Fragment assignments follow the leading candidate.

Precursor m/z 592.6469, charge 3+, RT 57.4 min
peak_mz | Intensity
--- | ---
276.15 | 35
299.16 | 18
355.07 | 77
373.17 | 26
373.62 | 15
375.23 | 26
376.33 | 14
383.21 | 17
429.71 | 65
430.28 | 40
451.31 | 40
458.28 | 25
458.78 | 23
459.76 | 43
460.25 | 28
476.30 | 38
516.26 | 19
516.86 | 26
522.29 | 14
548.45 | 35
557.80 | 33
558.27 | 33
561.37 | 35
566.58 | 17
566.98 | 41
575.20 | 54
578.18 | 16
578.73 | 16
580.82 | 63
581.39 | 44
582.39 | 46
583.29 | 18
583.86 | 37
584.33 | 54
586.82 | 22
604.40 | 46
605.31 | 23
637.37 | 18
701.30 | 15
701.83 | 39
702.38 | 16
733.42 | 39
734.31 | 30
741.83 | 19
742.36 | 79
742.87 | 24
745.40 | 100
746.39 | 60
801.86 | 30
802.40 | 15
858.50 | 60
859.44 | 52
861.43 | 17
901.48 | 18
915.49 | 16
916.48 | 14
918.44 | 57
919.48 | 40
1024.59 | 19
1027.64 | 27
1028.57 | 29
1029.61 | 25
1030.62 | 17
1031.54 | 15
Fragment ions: 276.15 [y2], 375.23 [y3], 476.30 [y4], 604.40 [y5], 733.42 [y6], 861.43 [y7], 918.44 [y8], 459.76 [y8++], 516.26 [y9++], 582.39 [b2], 745.40 [b3], 858.50 [b4], 915.49 [b5], 522.29 [b6++], 701.83 [b9++], 901.48 [y8-NH3], 458.28 [y4-H2O or b5++], 583.29 [b2 M+1], 605.31 [y5 M+1], 746.39 [b3 M+1], 919.48 [y8 M+1]
Plausible peptides: {"(tmtpro)-NYYLGQEQTVTR": 0.99}
Modifications: a TMTpro tag on the N-terminus | Share of listed intensity explained: 37% | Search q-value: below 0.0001 | Measured neutral mass: 1774.919 Da

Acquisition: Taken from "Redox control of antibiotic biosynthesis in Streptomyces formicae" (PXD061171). Biological source: Streptomyces formicae. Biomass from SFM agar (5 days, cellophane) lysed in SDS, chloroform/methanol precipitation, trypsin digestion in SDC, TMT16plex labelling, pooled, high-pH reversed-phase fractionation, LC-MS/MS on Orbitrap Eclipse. Sample details: material: whole-cell biomass; medium: SFM agar; time: 5 days growth. For digestion, trypsin was used. Acquired on Orbitrap Eclipse with CID. Fragment masses are of low resolution, good to about 0.5 m/z.